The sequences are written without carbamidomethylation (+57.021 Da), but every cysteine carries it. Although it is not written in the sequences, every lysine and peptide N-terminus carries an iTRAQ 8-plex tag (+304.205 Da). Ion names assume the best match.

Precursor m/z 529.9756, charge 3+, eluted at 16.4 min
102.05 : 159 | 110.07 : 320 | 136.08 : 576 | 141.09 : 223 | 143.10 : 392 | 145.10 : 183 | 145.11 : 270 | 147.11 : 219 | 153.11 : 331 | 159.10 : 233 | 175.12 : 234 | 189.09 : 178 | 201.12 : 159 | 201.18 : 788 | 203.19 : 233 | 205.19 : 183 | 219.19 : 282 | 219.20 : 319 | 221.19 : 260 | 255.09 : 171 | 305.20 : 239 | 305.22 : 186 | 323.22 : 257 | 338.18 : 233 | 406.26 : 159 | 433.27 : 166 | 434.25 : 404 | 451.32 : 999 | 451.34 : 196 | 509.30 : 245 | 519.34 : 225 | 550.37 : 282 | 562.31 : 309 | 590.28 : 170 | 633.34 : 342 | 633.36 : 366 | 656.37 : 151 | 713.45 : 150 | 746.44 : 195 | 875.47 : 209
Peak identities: 451.32 -> y1; 136.08 -> imm Y; 434.25 -> b1; 633.36 -> b3; 562.31 -> b2; 875.47 -> b5; 746.44 -> b4; 102.05 -> imm E; 406.26 -> a1; 713.45 -> y3
Call: EQAIEYVK
Certainty: very high, 99%
PTMs: only the fixed ones; Molecular formula: C58[13C]14H118N16[15N]2O21; Calculated mass: 1586.9129 Da; Share of listed intensity explained: 31%; Backbone bonds with an ion: 6 of 7; Order taken from the database: Y6-V7

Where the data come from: Biological source: Arachis hypogaea. Sample details: run type: fraction series; material: shell; extract: high-pH reversed-phase peptide fraction; itraq channels: mixed treatment conditions. The digest was prepared with trypsin. Mass spectrometer: TripleTOF 5600.